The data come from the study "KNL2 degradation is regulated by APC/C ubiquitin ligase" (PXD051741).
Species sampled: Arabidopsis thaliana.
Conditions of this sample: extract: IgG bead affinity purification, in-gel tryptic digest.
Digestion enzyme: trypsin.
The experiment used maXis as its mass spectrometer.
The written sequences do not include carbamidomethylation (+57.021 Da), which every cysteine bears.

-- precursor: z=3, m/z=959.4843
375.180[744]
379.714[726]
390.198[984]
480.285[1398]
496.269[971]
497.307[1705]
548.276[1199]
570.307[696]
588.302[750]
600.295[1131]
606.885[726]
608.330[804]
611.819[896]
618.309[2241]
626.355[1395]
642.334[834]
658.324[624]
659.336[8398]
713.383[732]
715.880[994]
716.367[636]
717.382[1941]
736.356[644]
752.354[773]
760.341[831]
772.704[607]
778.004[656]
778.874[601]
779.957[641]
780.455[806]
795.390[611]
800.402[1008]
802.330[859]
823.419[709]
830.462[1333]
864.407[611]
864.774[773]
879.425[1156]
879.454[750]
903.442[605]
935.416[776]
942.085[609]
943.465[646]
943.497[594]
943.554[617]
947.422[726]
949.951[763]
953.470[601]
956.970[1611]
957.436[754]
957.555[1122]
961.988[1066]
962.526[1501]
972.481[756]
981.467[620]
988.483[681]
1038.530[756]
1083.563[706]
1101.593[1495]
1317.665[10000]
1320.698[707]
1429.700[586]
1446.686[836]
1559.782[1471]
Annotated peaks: [(1317.665, "b13"), (659.336, "y11(2+)"), (618.309, "y5"), (717.382, "y6"), (497.307, "b5"), (1101.593, "b11"), (1559.782, "b15"), (480.285, "b5-NH3"), (626.355, "b6"), (830.462, "y7"), (879.425, "y15-H2O(2+)"), (600.295, "y5-H2O"), (800.402, "b8"), (715.880, "y12(2+)"), (390.198, "y3"), (1446.686, "b14"), (608.330, "b6-H2O"), (713.383, "b7"), (1083.563, "b11-H2O"), (988.483, "b10"), (953.470, "p-H2O(3+)")]
Interpretation: GLINVESSSTIESELPENFIVDIQDK
P(correct): 99%
Formula: C125H202N30O47
Monoisotopic mass: 2875.4339 Da
Mass error: -1.0 ppm
Explained intensity: 55%
Bonds covered: 13 of 25
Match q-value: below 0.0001
Observed mass: 2875.431 Da